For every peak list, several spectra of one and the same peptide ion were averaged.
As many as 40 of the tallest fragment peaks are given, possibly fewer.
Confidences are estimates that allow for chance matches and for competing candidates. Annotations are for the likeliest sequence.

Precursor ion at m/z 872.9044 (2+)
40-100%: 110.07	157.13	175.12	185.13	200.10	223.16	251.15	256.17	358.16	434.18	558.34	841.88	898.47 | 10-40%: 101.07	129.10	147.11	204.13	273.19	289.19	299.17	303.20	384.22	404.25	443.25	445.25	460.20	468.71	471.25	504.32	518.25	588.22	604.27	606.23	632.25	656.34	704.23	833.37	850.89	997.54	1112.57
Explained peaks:
- y1+ +R, 175.12
- y5+, 445.25
- y6+ +I, 558.34
- y10+, 898.47
- y11+ +V, 997.54
- y12+ +D, 1112.57
- b2+ +HL, 251.15
- y7-NH3+, 656.34
- a2+, 223.16
- imm H, 110.07
Shortlist:
1. HLGADTDVPAGDIGVGGR with a potassium ion in place of a proton (+37.956 Da); the site is not settled (high)
From protein: NADP-specific glutamate dehydrogenase (gdhA, P00370)
Location: 157-174
Protein's organism: Escherichia coli

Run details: The biological source of the sample is Escherichia coli. Fragmentation type: HCD.